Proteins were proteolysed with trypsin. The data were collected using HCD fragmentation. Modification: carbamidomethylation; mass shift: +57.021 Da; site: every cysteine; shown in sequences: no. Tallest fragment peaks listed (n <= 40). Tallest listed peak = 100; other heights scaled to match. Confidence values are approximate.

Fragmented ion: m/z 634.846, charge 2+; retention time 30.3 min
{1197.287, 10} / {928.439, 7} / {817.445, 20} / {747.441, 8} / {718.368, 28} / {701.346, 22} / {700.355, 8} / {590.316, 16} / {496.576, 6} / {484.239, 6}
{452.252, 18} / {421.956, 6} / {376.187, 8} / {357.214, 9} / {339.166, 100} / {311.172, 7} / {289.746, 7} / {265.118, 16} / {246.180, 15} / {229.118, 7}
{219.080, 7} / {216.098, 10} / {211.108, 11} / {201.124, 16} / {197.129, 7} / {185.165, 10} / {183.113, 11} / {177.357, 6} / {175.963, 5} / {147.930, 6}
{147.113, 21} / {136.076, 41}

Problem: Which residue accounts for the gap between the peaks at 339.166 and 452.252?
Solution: Gap of 113.086 observed, consistent with residue mass 113.084 for leucine or isoleucine (L/I).

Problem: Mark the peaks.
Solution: y1 +K 147.113, y2 +V 246.180, y6 590.316, y7 +Q 718.368, y8 +V 817.445, b2 +[Gln->pyro-Glu]-QV 211.108, b3 +Q 339.166, b4 +L 452.252, y3-18 357.214, y7-18 700.355, y7-17 701.346, a2 183.113, a3 311.172, internal EV-28 201.124, internal QS 216.098, internal EV 229.118

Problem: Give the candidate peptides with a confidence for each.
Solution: [Gln->pyro-Glu]-QVQLVQSGAEVK
Confidence: very strong
Close rivals: none

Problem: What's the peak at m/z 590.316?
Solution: The ion y6 accounts for m/z 590.316: the last 6 residues (SGAEVK), charge 1+.

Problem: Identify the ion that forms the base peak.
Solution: For m/z 339.166, the assignment is b3: the first 3 residues (QVQ), charge 1+.

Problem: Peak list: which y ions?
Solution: y1, y2, y6, y7 and y8.